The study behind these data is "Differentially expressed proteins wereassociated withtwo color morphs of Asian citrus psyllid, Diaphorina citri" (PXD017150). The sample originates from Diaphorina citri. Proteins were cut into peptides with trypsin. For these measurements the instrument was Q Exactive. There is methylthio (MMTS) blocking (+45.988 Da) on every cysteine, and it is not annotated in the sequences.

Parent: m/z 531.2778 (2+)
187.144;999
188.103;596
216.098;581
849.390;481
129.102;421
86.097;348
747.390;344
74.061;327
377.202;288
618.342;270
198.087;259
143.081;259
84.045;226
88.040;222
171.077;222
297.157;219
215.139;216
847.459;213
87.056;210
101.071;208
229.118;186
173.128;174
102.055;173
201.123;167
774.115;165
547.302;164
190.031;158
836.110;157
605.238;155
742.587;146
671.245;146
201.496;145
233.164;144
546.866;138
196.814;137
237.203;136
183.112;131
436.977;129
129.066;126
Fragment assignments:
188.103,a2
216.098,b2
129.102,y1-H2O
747.390,y7
74.061,imm. T
377.202,y3
618.342,y6
198.087,b2-H2O
84.045,imm. E-H2O
297.157,b3-H2O
87.056,a1
102.055,imm. E
547.302,y5
Shortlist: {"NTVEAAVTEK": "99%"}
Formula: C44H76N12O18
Explained intensity: 42%
Cleavages seen: 5 of 9
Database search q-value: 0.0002
Order taken from the database: N1-T2, A6-V7, T8-K10